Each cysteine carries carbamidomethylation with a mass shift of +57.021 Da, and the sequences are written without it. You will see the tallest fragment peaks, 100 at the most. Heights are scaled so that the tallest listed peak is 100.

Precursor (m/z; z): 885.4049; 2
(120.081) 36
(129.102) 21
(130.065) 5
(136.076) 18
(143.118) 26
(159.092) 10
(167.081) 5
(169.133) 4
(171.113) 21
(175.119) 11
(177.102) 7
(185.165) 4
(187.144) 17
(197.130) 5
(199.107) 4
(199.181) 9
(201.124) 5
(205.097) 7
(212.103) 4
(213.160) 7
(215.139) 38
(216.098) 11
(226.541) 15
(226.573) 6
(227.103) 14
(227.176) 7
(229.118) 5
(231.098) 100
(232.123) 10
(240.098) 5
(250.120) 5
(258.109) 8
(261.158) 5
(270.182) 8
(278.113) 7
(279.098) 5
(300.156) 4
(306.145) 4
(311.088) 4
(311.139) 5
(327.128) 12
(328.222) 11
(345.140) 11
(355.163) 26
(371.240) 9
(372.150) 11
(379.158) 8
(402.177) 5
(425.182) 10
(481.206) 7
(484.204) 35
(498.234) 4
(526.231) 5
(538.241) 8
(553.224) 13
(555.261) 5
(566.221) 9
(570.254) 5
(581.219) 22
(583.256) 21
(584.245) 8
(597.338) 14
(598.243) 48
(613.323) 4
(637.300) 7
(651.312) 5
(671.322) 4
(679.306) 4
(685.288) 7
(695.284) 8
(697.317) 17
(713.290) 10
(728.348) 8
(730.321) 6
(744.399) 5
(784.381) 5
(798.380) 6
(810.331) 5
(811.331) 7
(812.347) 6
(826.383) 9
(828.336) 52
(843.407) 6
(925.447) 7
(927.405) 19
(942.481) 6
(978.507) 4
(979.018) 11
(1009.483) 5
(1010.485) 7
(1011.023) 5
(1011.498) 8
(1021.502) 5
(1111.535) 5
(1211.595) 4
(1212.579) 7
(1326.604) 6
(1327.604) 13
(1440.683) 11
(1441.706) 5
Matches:
1) GFTNYFIVPEQENPD (high, 99%)
Chemical formula: C81H112N18O27 | Theoretical neutral mass: 1768.7944 Da | Protein: Phosphomannomutase (Ferpe_1295, H9UCY0) | Location: 252-266 | Organism: Fervidobacterium pennivorans | Termini: one end was not made by the enzyme | Residues whose order the peaks leave open: G1-F2, N4-Y5, P9-E12, P14-D15
Marked peaks: y2 = 231.098; y3 = 345.140; y7 = 828.336; y8 = 927.405; b2 = 205.097; b3 = 306.145; b5 = 583.256; b6 = 730.321; b7 = 843.407; b8 = 942.481; y3-H2O = 327.128; y7-H2O = 810.331; b4-H2O = 402.177; b5-NH3 = 566.221; b6-NH3 = 713.290; b7-NH3 = 826.383; b8-NH3 = 925.447; a2 = 177.102; a5 = 555.261; internal-PEQ = 355.163; internal-QEN = 372.150; internal-NYF = 425.182; internal-PEQE = 484.204; internal-FTNY = 526.231; internal-PEQEN = 598.243; immonium F = 120.081; immonium Y = 136.076

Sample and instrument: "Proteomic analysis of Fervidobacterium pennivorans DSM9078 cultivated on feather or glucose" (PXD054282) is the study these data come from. The biological material was derived from Fervidobacterium pennivorans DSM 9078. Sample details: strain: DSM 9078; genome: CP003260. Protein digestion was performed with trypsin. Which instrument? Orbitrap Exploris 480.